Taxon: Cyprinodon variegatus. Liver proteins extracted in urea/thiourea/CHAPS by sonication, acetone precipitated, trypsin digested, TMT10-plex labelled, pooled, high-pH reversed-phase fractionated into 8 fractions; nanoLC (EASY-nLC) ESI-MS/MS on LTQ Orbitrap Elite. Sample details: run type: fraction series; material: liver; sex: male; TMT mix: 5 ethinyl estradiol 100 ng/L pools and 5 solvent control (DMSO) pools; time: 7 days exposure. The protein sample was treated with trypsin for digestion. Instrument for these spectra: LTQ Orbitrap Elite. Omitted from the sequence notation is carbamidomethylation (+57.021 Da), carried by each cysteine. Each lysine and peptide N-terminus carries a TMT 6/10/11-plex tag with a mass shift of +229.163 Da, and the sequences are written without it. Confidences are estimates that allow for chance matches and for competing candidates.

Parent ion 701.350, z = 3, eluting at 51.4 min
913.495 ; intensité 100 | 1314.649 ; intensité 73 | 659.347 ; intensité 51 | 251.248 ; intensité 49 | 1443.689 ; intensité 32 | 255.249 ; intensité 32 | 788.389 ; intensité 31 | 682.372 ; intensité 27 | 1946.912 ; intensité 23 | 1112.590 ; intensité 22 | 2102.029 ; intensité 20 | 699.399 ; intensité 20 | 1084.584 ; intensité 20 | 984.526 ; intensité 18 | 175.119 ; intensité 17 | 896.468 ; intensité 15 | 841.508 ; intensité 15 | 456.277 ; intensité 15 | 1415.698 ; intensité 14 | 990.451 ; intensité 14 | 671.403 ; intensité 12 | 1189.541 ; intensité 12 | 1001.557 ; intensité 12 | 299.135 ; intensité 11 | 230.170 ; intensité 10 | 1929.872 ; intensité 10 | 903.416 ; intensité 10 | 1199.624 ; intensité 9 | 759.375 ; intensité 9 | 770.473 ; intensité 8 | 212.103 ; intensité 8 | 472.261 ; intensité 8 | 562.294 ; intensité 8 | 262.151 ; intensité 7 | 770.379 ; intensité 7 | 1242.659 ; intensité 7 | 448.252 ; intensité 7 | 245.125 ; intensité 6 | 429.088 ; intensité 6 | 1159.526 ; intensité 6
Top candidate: SRPEVDAQSDEPNSVSR
Confidence in the match: confident, 99%
PTMs: only the fixed ones; Cleavages seen: 11 of 16; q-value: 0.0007; Source protein: Somatostatin-2 (A0A3Q2C7A0); Observed mass: 2101.028 Da; Order not fixed by the main ion series: S1-E4, V5-D6, S14-V15
Labelled peaks: 175.119 y1; 212.103 int(PN); 230.170 tag ion; 245.125 y2-NH3; 262.151 y2; 299.135 int(PNS); 448.252 y4; 456.277 b2-NH3; 562.294 y5; 659.347 y6; 671.403 a4; 682.372 b4-NH3; 699.399 b4; 770.379 y7-H2O; 788.389 y7; 896.468 b6-NH3; 903.416 y8; 913.495 b6; 984.526 b7; 990.451 y9; 1112.590 b8; 1189.541 y11; 1199.624 b9; 1314.649 b10; 1415.698 a11; 1443.689 b11; 2102.029 precursor